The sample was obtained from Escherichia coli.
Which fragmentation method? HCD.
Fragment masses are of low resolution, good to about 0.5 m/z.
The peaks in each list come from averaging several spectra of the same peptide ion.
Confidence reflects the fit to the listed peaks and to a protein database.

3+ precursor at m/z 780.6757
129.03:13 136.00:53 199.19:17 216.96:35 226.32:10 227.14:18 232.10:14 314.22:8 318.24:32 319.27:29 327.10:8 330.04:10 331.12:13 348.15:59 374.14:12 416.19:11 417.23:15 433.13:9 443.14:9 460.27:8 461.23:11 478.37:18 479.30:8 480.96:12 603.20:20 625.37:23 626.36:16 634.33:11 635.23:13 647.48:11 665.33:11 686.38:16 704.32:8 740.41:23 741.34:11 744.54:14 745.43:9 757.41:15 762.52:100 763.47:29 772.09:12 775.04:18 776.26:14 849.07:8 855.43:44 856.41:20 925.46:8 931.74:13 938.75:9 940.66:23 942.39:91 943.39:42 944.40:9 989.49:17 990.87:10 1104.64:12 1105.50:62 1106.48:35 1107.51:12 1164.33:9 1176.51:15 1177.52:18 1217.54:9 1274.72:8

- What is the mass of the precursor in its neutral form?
  Computed: 2339.005 Da. Method: (m/z − 1.00728) × 3.

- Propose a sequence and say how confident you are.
  - TDMLPEFGGDTAYSDDFFVGR (high)

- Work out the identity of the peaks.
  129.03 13 unassigned
136.00 53 imm(Y)
199.19 17 b2-H2O
216.96 35 b2
226.32 10 unassigned
227.14 18 unassigned
232.10 14 y2
314.22 8 y3-NH3
318.24 32 unassigned
319.27 29 unassigned
327.10 8 unassigned
330.04 10 b3-H2O
331.12 13 y3 or b3-NH3
348.15 59 b3
374.14 12 unassigned
416.19 11 unassigned
417.23 15 unassigned
433.13 9 unassigned
443.14 9 b4-H2O
460.27 8 y4-H2O
461.23 11 b4
478.37 18 y4
479.30 8 unassigned
480.96 12 unassigned
603.20 20 unassigned
625.37 23 y5
626.36 16 unassigned
634.33 11 unassigned
635.23 13 unassigned
647.48 11 unassigned
665.33 11 unassigned
686.38 16 unassigned
704.32 8 unassigned
740.41 23 y6
741.34 11 y6 M+1
744.54 14 unassigned
745.43 9 unassigned
757.41 15 unassigned
762.52 100 unassigned
763.47 29 unassigned
772.09 12 unassigned
775.04 18 p-H2O(3+)
776.26 14 unassigned
849.07 8 unassigned
855.43 44 y7
856.41 20 y7 M+1
925.46 8 y8-NH3
931.74 13 unassigned
938.75 9 unassigned
940.66 23 y17(2+)
942.39 91 y8
943.39 42 y8 M+1
944.40 9 unassigned
989.49 17 unassigned
990.87 10 unassigned
1104.64 12 unassigned
1105.50 62 y9
1106.48 35 y9 M+1
1107.51 12 unassigned
1164.33 9 unassigned
1176.51 15 y10
1177.52 18 unassigned
1217.54 9 b12-H2O
1274.72 8 unassigned